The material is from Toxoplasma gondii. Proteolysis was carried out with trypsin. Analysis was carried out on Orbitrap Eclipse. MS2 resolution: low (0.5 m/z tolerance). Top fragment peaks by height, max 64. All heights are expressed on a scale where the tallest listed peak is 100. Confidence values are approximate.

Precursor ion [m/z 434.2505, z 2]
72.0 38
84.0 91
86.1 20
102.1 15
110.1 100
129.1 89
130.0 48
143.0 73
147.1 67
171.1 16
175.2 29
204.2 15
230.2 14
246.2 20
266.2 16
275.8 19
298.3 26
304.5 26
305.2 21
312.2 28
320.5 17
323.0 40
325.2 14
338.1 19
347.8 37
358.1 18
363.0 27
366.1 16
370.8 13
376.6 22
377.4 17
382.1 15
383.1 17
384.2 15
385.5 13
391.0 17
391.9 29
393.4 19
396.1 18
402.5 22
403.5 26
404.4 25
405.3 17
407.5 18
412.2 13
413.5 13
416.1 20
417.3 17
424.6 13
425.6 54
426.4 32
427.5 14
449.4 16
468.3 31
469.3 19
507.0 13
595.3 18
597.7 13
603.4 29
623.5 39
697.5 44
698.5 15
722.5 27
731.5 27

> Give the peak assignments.
72.0 imm(V); 129.1 y1-H2O; 143.0 a2; 147.1 y1; 171.1 b2; 204.2 y2; 305.2 y3; 425.6 precursor-H2O++; 468.3 y4; 697.5 y6; 698.5 y6 iso1

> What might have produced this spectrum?
AVTKYTGK
How sure: confident, 99%
Lower-ranked matches: -

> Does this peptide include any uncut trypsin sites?
Missed cleavage count: 1; located after K4.

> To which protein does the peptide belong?
Histone H2B (TGME49_305160, A0A125YHE2), residues 109 to 116; it is shared, with other genes numbering 1.